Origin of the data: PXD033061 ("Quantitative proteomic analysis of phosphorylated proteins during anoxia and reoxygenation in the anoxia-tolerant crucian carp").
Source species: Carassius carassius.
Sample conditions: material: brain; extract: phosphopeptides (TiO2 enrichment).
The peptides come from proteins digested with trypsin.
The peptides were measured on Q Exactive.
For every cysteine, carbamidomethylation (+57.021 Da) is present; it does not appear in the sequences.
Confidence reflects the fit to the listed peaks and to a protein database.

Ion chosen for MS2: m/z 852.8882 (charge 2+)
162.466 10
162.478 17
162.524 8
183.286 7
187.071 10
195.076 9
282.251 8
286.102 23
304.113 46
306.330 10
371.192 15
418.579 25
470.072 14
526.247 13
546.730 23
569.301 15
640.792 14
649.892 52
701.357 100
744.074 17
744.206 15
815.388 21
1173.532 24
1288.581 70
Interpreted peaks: y6 (701.36), y7 (815.39), y11 (1173.53), y12 (1288.58), b3 (304.11), b3-H2O (286.10), int PTNQK (569.30)
Top hit: SDTIDSGDVNPTNQKN
Confidence: fairly high, 90%
PTMs: none | Elemental formula: C67H109N21O31 | Calculated monoisotopic mass: 1703.7598 Da | Intensity explained: 53% | Bond coverage: 5 of 15 | Protein match: Alpha-internexin-like (LOC113106451, A0A6P6PRN8) | Position in protein: 457-472 | Neutral mass: 1703.762 Da | Order not fixed by the main ion series: S1-T3, S6-V9, P11-N16